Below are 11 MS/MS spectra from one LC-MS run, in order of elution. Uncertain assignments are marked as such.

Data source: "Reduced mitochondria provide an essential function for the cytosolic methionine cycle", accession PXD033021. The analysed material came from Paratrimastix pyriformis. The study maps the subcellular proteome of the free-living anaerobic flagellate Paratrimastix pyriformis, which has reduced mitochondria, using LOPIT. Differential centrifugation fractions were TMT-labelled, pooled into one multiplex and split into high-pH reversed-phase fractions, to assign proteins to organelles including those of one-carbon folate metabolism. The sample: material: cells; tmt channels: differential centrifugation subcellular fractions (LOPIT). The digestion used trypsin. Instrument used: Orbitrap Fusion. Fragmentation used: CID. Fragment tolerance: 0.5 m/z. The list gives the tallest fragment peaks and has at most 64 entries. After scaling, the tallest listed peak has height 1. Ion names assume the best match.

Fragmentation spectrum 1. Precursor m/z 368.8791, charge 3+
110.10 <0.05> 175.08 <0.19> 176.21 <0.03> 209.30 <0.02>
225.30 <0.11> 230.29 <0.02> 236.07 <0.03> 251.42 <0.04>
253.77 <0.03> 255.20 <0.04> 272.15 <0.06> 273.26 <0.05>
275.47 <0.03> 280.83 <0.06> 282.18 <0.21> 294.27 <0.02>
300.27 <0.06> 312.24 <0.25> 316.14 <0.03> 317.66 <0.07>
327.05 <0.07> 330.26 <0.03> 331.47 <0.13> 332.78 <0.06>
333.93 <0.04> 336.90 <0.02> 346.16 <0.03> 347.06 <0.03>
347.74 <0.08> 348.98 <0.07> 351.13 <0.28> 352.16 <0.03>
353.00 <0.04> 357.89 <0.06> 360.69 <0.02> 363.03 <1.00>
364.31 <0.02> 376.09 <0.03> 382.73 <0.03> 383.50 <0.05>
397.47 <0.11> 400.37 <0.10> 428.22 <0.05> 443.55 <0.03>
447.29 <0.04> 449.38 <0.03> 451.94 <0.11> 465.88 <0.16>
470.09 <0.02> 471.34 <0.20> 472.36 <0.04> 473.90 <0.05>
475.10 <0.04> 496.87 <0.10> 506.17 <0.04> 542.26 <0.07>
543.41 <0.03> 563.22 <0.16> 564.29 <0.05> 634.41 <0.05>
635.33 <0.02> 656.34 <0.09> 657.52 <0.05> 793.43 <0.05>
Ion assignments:
- 175.08: y1 +R
- 312.24: y2 +H
- 225.30: y3 2+ +H
- 506.17: y4 +G
- 563.22: y5 +G
- 282.18: y5 2+
- 634.41: y6 +A
- 317.66: y6 2+
- 400.37: b2 +[+229.1629]-GI
- 471.34: b3 +A
- 542.26: b4 +A
- 656.34: b6 +GG
- 793.43: b7 +H
- 397.47: b7 2+
- 465.88: b8 2+ +H
- 363.03: p-H2O 3+
- 110.10: imm H
- 472.36: b3 isotope
- 543.41: b4 isotope
- 564.29: y5 isotope
- 635.33: y6 isotope
- 657.52: b6 isotope
Top hit: [+229.1629]-GIAAGGHHR
Probability correct: 0.99
Alternatives: none
Explained intensity: 59%
Bonds covered: 7 of 8
Source protein: Pyruvate:ferredoxin oxidoreductase (PAPYR_12211, A0ABQ8U3W5)
Species: Paratrimastix pyriformis
Measured neutral mass: 1103.615 Da
Stretches of unproven order: G1-I2

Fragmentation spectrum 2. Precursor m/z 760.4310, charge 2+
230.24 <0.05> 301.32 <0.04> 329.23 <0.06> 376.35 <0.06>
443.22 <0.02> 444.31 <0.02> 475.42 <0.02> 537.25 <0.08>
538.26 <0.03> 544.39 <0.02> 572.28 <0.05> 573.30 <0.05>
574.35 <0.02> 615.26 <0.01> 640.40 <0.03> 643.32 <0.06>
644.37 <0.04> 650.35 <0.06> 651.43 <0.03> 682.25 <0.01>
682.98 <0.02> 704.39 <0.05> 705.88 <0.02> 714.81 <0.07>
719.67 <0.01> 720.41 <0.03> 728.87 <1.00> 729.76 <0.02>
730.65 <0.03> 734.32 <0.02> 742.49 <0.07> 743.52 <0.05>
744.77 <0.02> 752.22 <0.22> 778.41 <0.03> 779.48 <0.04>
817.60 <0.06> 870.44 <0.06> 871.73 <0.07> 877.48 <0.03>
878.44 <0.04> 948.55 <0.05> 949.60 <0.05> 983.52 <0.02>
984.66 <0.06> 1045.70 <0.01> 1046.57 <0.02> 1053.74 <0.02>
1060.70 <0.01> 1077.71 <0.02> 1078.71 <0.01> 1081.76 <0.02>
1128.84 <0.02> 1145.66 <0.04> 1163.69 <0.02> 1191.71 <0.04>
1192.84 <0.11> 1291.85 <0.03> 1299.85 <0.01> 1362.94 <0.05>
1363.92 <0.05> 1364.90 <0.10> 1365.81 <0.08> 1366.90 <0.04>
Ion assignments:
- 376.35: y1 +K[+229.1629]
- 778.41: y4 +Q[+0.9840]IC[+57.0215]
- 877.48: y5 +V
- 948.55: y6 +A
- 1191.71: y8 +NE
- 329.23: b1 +[+229.1629]-V
- 443.22: b2 +N
- 572.28: b3 +E
- 643.32: b4 +A
- 742.49: b5 +V
- 984.66: b7 +Q[+0.9840]I
- 301.32: a1
- 544.39: a3
Top hit: [+229.1629]-VNEAVQ[+0.9840]IC[+57.0215]K[+229.1629]
Probability correct: 0.55
Alternatives: none of these (0.45)
Measured neutral mass: 1518.847 Da

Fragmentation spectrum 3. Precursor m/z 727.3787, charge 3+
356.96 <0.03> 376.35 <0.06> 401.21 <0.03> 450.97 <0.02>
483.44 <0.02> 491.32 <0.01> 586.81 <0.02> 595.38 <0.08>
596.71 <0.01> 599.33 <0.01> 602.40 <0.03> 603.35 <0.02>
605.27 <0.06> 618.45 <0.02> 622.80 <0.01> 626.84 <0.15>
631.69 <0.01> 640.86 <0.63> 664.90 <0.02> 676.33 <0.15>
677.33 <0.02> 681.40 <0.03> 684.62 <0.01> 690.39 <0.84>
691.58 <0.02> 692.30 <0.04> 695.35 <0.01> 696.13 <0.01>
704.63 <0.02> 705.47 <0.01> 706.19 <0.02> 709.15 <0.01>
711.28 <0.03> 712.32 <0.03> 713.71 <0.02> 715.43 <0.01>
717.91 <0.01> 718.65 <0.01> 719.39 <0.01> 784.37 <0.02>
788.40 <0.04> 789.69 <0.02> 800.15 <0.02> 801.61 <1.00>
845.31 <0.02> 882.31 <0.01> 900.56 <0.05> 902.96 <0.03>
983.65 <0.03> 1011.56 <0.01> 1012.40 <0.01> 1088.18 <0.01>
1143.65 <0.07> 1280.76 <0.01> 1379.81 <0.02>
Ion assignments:
- 376.35: y1 +K[+229.1629]
- 801.61: y5
- 401.21: y5 2+
- 900.56: y6 +V
- 983.65: b6
- 1143.65: b7 +C[+57.0215]
- 640.86: b8 2+ +H
- 690.39: b9 2+ +V
- 902.96: b13 2+
- 681.40: b9-H2O 2+
Top hit: [+229.1629]-VFENYTC[+57.0215]HVPVNDK[+229.1629]
Probability correct: 0.99
Alternatives: none
Explained intensity: 70%
Bonds covered: 5 of 13
Source protein: Rho-related protein racB (PAPYR_7074, A0ABQ8UFD9)
Species: Paratrimastix pyriformis
Measured neutral mass: 2179.114 Da
Stretches of unproven order: V1-T6, P10-D13

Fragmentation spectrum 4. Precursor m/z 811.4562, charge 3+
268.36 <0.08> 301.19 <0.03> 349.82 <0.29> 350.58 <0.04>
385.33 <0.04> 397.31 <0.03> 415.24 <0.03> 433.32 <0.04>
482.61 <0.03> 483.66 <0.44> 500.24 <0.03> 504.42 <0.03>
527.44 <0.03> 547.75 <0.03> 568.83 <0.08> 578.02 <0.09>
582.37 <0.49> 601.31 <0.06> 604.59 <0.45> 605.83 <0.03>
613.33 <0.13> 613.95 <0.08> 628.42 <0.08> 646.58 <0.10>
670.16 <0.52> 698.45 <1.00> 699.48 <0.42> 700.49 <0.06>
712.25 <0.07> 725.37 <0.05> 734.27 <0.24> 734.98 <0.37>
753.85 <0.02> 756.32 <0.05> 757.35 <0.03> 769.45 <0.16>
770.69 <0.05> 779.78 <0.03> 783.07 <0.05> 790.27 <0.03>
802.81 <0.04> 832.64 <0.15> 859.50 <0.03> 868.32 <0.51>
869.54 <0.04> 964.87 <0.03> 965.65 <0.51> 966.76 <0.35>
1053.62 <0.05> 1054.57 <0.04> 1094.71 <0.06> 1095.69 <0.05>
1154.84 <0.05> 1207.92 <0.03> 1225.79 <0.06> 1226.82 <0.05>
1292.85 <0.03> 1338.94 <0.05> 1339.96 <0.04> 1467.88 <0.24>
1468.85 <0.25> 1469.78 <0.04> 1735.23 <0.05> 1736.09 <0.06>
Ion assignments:
- 433.32: y2 +GK[+229.1629]
- 504.42: y3 +A
- 601.31: y4 +P
- 698.45: y5 +P
- 349.82: y5 2+
- 769.45: y6 +A
- 385.33: y6 2+
- 965.65: y8 +PV
- 483.66: y8 2+
- 1094.71: y9 +E
- 1207.92: y10 +L
- 301.19: b1 +[+229.1629]-A
- 500.24: b3 +AQ
- 628.42: b5 +GA
- 756.32: b7 +AG
- 1053.62: b10 +PAQ[+0.9840]
- 1154.84: b11 +T
- 578.02: b11 2+
- 1225.79: b12 +A
- 613.33: b12 2+
- 1338.94: b13 +L
- 670.16: b13 2+
- 1467.88: b14 +E
- 734.27: b14 2+
- 783.07: b15 2+ +P
- 832.64: b16 2+ +V
- 415.24: y2-H2O
- 568.83: b11-H2O 2+
- 604.59: b12-H2O 2+ or y10 2+
- 868.32: b17 2+ or y7
- 757.35: b7 isotope
- 966.76: y8 isotope
- 1054.57: b10 isotope
- 1095.69: y9 isotope
- 1226.82: b12 isotope
- 1339.96: b13 isotope
- 1468.85: b14 isotope
Top hit: [+229.1629]-AAQGAAGPAQ[+0.9840]TALEPVAPPAGK[+229.1629]
Probability correct: 0.90
Alternatives: none
Explained intensity: 73%
Bonds covered: 15 of 21
Source protein: DNA-directed RNA polymerase subunit (PAPYR_4329, A0ABQ8UK52)
Species: Paratrimastix pyriformis
Measured neutral mass: 2431.347 Da
Stretches of unproven order: A2-Q3, G4-A5, A6-G7, P8-Q10, G21-K22

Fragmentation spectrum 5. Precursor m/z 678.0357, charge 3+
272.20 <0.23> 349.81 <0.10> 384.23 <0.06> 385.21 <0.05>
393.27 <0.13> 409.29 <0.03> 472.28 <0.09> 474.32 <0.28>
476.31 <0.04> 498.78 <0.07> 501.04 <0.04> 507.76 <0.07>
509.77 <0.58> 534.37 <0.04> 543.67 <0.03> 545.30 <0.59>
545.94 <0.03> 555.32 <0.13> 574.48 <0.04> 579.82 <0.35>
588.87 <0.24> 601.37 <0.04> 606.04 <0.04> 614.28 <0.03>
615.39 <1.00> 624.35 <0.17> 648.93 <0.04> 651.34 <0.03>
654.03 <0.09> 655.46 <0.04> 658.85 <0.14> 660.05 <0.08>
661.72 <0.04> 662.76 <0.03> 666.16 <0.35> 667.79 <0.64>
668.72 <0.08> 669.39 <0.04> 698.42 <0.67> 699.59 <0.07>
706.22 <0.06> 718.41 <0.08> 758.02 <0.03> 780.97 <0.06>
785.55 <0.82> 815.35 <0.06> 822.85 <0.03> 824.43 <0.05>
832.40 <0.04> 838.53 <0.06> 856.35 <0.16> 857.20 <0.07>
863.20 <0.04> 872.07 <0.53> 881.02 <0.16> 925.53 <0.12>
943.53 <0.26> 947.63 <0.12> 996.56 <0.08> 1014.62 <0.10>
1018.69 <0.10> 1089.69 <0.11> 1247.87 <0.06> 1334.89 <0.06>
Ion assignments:
- 272.20: y2 +PR
- 601.37: y5 +ESL
- 698.42: y6 +P
- 349.81: y6 2+
- 785.55: y7 +S
- 393.27: y7 2+
- 943.53: y9 +SA
- 1014.62: y10 +A
- 507.76: y10 2+
- 555.32: b3 +[+229.1629]-VII
- 718.41: b4 +Y
- 947.63: b6 +ND
- 474.32: b6 2+
- 1018.69: b7 +A
- 509.77: b7 2+
- 1089.69: b8 +A
- 545.30: b8 2+
- 588.87: b9 2+ +S
- 1247.87: b10 +A
- 624.35: b10 2+
- 1334.89: b11 +S
- 667.79: b11 2+
- 780.97: b13 2+ +PE
- 824.43: b14 2+ +S
- 881.02: b15 2+ +L
- 838.53: y8-H2O
- 925.53: y9-H2O
- 996.56: y10-H2O
- 498.78: y10-H2O 2+
- 534.37: y11-H2O 2+
- 648.93: y13-H2O 2+
- 579.82: b9-H2O 2+
- 615.39: b10-H2O 2+
- 658.85: b11-H2O 2+
- 872.07: b15-H2O 2+
- 472.28: y4 or y9 2+
- 699.59: y6 isotope
Top hit: [+229.1629]-VIIYNDAASASPESLPR
Probability correct: 0.99
Alternatives: none
Explained intensity: 83%
Bonds covered: 12 of 16
Source protein: ZZ-type domain-containing protein (PAPYR_6904, A0ABQ8UJT9)
Species: Paratrimastix pyriformis
Measured neutral mass: 2031.085 Da
Stretches of unproven order: V1-I3, N5-D6, P16-R17

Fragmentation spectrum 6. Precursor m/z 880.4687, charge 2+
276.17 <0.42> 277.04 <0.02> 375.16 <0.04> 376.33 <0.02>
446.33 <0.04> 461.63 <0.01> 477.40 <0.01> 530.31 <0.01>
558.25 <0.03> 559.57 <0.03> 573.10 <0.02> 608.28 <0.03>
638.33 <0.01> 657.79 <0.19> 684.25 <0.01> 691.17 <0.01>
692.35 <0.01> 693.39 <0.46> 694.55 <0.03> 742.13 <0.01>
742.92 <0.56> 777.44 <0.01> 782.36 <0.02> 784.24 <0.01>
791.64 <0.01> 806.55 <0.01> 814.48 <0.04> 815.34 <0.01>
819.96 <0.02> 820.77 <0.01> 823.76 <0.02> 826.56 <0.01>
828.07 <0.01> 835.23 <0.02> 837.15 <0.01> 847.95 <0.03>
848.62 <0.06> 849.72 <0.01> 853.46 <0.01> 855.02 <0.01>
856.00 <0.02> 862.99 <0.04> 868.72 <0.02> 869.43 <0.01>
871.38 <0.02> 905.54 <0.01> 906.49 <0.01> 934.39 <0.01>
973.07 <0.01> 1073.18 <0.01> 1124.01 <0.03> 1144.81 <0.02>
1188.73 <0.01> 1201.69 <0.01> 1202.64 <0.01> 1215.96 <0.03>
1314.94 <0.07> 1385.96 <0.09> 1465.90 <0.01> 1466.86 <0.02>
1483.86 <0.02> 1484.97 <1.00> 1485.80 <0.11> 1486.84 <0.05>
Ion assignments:
- 276.17: y2 +PC[+57.0215]
- 375.16: y3 +V
- 446.33: y4 +A
- 1215.96: b10
- 1314.94: b11 +V
- 1385.96: b12 +A
- 1484.97: b13 +V
- 1485.80: b13 isotope
Top hit: [+229.1629]-TSMLGTNPIAVAVPC[+57.0215]
Probability correct: 0.99
Alternatives: none
Explained intensity: 45%
Bonds covered: 4 of 14
Source protein: Malate dehydrogenase (PAPYR_213, A0ABQ8UWY7)
Species: Paratrimastix pyriformis
Measured neutral mass: 1758.923 Da
Stretches of unproven order: T1-A10, P14-C15

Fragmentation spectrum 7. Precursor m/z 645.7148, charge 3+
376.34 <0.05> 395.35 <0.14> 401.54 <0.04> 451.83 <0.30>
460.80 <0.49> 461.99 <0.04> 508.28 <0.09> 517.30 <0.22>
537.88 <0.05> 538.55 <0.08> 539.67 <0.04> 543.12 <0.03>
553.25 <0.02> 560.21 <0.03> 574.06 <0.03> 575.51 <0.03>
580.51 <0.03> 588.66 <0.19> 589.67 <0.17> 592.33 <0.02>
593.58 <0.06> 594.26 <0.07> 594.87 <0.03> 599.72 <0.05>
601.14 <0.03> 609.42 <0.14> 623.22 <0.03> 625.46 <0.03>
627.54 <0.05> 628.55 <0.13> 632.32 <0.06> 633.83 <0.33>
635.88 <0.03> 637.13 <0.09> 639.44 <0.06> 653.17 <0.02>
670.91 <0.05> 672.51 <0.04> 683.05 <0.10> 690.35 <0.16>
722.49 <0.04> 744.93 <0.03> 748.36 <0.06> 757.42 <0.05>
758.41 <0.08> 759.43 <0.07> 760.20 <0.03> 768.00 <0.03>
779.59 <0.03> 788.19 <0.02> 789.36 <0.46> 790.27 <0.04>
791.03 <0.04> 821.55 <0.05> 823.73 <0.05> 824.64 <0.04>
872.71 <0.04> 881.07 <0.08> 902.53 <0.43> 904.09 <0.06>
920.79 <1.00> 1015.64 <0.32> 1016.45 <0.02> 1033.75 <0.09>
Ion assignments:
- 609.42: y5
- 722.49: y6 +I
- 920.79: y8 +PT
- 460.80: y8 2+
- 1033.75: y9 +L
- 517.30: y9 2+
- 574.06: y10 2+ +I
- 690.35: b4
- 395.35: b5 2+ +V
- 902.53: b6 +I
- 1015.64: b7 +L
- 768.00: b12 2+
- 881.07: b14 2+ +LI
- 451.83: y8-H2O 2+ or b6 2+
- 508.28: b7 2+ or y9-H2O 2+
- 789.36: b5 or y14 2+
- 1016.45: b7 isotope
Top hit: [+229.1629]-EAMEVILPTIAHLIR
Probability correct: 0.99
Alternatives: none
Explained intensity: 59%
Bonds covered: 8 of 14
Source protein: Uncharacterized protein (PAPYR_9225, A0ABQ8UDK3)
Species: Paratrimastix pyriformis
Measured neutral mass: 1934.123 Da
Stretches of unproven order: E1-E4, P8-T9, A11-H12

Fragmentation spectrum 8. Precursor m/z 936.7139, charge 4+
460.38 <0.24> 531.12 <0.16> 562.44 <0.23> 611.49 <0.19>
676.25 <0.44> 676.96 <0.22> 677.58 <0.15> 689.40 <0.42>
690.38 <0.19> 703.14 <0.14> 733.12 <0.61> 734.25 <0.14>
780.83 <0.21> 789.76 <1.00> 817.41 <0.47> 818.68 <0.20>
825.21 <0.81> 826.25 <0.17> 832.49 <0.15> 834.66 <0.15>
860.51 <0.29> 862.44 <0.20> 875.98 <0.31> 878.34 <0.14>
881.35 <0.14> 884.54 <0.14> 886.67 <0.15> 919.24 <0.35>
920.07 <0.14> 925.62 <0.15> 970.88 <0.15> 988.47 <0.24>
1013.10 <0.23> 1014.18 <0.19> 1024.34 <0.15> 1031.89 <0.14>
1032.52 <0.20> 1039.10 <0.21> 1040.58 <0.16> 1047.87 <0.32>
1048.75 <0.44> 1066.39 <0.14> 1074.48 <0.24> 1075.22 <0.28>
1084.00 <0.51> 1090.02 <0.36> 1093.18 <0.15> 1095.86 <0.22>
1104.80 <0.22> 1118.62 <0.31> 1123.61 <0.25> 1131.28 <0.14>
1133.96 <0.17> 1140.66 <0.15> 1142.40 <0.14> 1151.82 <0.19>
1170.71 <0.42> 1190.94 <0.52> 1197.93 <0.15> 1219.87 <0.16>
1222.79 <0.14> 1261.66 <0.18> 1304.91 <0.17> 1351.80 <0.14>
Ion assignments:
- 460.38: y4
- 689.40: y7 +GTA
- 817.41: y8 +Q
- 1118.62: y10 +WD
- 884.54: y16 2+
- 1047.87: y19 2+ +AQQ
- 1084.00: y20 2+ +A
- 1123.61: b8
- 1222.79: b9 +V
- 1351.80: b10 +E
- 733.12: b11 2+ +I
- 1104.80: b18-H2O 2+
- 690.38: y7 isotope
Top hit: [+229.1629]-FDQFNQGGVEILAAQQSYLGQTWDQGTADAVR via the M+1 peak
Probability correct: 0.85
Alternatives: none of these (0.15)
Explained intensity: 25%
Bonds covered: 11 of 31
Source protein: glucose-1-phosphate adenylyltransferase (PAPYR_8959, A0ABQ8U9J9)
Species: Paratrimastix pyriformis
Measured neutral mass: 3742.826 Da (M+1 peak)
Stretches of unproven order: F1-G8, A14-Q16, S17-T22, W23-D24, G26-A28, D29-R32

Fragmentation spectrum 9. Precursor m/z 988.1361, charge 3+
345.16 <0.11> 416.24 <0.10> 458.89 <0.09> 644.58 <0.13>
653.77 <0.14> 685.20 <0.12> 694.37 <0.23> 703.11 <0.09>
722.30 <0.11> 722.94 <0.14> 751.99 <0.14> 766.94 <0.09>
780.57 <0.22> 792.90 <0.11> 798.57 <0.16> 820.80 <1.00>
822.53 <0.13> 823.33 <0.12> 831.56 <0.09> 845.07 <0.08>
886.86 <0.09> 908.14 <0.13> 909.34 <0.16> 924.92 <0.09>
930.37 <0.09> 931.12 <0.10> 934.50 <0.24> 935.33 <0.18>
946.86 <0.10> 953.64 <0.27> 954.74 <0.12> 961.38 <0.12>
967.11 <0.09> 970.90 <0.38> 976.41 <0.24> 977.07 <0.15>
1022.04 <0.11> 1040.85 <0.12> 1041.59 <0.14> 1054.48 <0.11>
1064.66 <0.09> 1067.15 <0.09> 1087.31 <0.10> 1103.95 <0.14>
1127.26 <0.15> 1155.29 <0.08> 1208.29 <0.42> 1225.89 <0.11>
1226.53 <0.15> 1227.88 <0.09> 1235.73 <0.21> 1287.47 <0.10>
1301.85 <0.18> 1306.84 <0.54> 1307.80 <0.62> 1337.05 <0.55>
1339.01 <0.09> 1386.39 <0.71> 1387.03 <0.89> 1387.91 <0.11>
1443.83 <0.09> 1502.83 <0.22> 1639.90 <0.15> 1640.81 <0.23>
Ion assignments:
- 416.24: y4
- 694.37: y6 +YD
- 822.53: y7 +Q
- 934.50: b6
- 1306.84: b10
- 1502.83: b12 +PV
- 751.99: b12 2+
- 953.64: b15 2+ +GC[+57.0215]W
- 345.16: b1 or y3
- 1235.73: b9 or y22 2+
- 935.33: b6 isotope
Top hit: [+229.1629]-DFLDTIEGDAPVGC[+57.0215]WSM[+15.9949]QYDAAVR via the M+1 peak
Probability correct: 0.60
Alternatives: [+229.1629]-DFLDTIEGDAPVGC[+57.0215]W[+15.9949]SMQYDAAVR via the M+1 peak (0.10); [+229.1629]-DFLDTIEGDAPVGC[+57.0215]WSM[+15.9949]Q[+0.9840]YDAAVR (0.05); none of these (0.25)
Measured neutral mass: 2961.386 Da (M+1 peak)

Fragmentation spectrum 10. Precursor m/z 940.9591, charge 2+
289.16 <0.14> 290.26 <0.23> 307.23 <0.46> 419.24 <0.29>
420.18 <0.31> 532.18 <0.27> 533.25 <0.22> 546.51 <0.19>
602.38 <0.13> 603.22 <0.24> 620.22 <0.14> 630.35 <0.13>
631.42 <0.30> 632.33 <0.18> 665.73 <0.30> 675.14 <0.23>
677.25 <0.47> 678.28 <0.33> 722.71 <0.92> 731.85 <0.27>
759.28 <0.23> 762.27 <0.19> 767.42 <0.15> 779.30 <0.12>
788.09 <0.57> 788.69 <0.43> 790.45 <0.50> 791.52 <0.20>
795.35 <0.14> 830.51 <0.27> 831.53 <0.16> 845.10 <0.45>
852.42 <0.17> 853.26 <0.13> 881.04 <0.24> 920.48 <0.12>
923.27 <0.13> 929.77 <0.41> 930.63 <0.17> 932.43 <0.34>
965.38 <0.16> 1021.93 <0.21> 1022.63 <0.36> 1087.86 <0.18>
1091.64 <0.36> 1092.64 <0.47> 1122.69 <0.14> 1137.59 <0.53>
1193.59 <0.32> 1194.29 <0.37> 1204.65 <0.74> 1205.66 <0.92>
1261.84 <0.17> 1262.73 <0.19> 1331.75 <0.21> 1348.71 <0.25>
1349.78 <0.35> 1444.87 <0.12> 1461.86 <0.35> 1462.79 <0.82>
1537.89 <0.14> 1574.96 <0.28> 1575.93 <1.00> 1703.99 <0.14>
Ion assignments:
- 307.23: y2 +QC[+57.0215]
- 420.18: y3 +L
- 620.22: y5 +SL
- 677.25: y6 +G
- 790.45: y7 +L
- 1122.69: y10 +ANF
- 630.35: b4
- 759.28: b5 +E
- 830.51: b6 +A
- 1091.64: b8 +NF
- 1204.65: b9 +L
- 1261.84: b10 +G
- 1348.71: b11 +S
- 1461.86: b12 +L
- 1574.96: b13 +L
- 289.16: y2-H2O
- 290.26: y2-NH3
- 920.48: y8-NH3
- 1331.75: b11-NH3
- 1444.87: b12-NH3
- 602.38: a4 or y5-H2O
- 932.43: p-H2O 2+
- 791.52: y7 isotope
- 831.53: b6 isotope
Top hit: [+229.1629]-DGPMEANFLGSLLQC[+57.0215]
Probability correct: 0.99
Alternatives: none
Explained intensity: 33%
Bonds covered: 9 of 14
Source protein: inositol-3-phosphate synthase (PAPYR_1227, A0ABQ8USF5)
Species: Paratrimastix pyriformis
Measured neutral mass: 1879.904 Da
Stretches of unproven order: D1-M4, N7-F8, Q14-C15

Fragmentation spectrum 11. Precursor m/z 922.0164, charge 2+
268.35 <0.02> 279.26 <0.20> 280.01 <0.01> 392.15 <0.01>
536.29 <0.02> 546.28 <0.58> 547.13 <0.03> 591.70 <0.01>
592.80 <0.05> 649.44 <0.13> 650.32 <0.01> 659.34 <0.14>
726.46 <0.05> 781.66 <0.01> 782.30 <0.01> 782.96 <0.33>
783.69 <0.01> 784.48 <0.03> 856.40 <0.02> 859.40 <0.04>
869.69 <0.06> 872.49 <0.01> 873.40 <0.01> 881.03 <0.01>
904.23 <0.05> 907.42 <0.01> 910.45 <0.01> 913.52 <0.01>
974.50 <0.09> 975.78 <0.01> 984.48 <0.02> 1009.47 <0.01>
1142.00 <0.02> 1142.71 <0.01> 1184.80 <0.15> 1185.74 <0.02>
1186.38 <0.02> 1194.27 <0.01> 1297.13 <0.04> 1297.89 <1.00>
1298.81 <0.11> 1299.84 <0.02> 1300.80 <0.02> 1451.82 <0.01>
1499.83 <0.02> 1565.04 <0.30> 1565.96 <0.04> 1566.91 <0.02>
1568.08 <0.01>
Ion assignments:
- 279.26: y2 +PY
- 546.28: y5 +PGL
- 659.34: y6 +L
- 869.69: y8 +PI
- 859.40: b6
- 974.50: b7 +D
- 1184.80: b9 +PI
- 1297.89: b10 +L
- 1565.04: b13 +PGL
- 547.13: y5 isotope
- 1185.74: b9 isotope
- 1298.81: b10 isotope
- 1565.96: b13 isotope
Top hit: [+229.1629]-ITLC[+57.0215]AADPILPGLPY
Probability correct: 0.90
Alternatives: none
Explained intensity: 72%
Bonds covered: 5 of 14
Source protein: Flavo-diiron protein FprA1 (PAPYR_9608, A0ABQ8UF57)
Species: Paratrimastix pyriformis
Measured neutral mass: 1842.018 Da
Stretches of unproven order: I1-A6, P8-I9, P11-L13, P14-Y15